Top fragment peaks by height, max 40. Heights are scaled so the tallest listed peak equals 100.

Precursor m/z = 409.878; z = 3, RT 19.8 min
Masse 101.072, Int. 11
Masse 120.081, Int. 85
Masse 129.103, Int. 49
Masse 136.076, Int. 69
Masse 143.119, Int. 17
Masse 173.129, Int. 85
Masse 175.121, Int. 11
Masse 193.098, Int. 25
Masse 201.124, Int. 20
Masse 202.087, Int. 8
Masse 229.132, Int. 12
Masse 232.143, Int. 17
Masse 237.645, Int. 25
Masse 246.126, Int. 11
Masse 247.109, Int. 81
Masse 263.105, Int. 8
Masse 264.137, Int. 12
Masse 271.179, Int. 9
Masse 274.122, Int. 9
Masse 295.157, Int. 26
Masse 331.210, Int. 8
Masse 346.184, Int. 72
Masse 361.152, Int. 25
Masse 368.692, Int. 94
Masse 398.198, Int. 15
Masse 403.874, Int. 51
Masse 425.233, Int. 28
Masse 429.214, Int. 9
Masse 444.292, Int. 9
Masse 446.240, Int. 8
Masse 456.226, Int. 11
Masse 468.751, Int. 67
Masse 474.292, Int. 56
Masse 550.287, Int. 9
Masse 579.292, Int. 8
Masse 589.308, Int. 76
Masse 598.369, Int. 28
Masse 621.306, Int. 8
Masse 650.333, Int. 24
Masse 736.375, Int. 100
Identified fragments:
101.07  a1
120.08  immonium F
136.08  immonium Y
173.13  int(SI-28)
175.12  y1
201.12  int(SI)
229.13  y4-17^2
232.14  y2
237.65  y4^2
263.11  int(FD)
264.14  a2
274.12  b2-18
295.16  y5^2
346.18  y3
361.15  b3-18
368.69  y6^2
403.87  p-18^3
425.23  y7^2
468.75  y8^2
550.29  y9^2
589.31  y5
621.31  b5-18
736.38  y6
Potential peptides:
- QYSIFDKNGR, high, 99%
Modifications: none; Chemical formula: C54H82N16O17; Theoretical neutral mass: 1226.6044 Da; Intensity explained: 71%; Cleavages seen: 9 of 9; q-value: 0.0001; Source protein: Glycosyl transferase family 2 (C3Y92_01680, A0A4P6HLS6); Order not fixed by the main ion series: none

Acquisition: Sample details: material: cells; genotype: wild type; treatment: electron donor: methanol; dose: 20 mM; medium: sulfate basal medium with cobalt and vitamin B12; time: mid-exponential phase. Digestion protease: trypsin. The mass spectrometer used was Orbitrap Exploris 480, with HCD as the fragmentation method.